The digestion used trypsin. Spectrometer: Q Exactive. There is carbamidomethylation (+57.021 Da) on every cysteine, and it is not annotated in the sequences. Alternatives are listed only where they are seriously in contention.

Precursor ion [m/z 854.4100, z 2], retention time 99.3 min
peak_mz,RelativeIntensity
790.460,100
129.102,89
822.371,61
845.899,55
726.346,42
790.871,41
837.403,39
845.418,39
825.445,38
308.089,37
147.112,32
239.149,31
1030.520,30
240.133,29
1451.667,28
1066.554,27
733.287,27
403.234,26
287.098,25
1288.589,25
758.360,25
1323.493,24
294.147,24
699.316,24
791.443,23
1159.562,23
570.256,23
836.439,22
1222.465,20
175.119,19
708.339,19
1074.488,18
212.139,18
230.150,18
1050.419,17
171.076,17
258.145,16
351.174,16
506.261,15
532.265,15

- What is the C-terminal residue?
  K, lysine.

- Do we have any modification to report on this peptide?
  Negative.

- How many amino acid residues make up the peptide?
  Peptide length = 15 residues.

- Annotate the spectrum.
  y1-H2O 129.102, precursor-NH3++ 845.899, y13++ 726.346, precursor-H2O++ 845.418, y1 147.112, b2-H2O 239.149, y10 1030.520, b2-NH3 240.133, y13 1451.667, y4 403.234, y12 1288.589, y11 1159.562, b13-H2O++ 708.339, y2-NH3 258.145, y5 532.265

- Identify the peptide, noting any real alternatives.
  QKYEEGQAELEGAQK
P(correct): 99%

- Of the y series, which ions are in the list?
  y1, y4, y5, y10, y11, y12 and y13.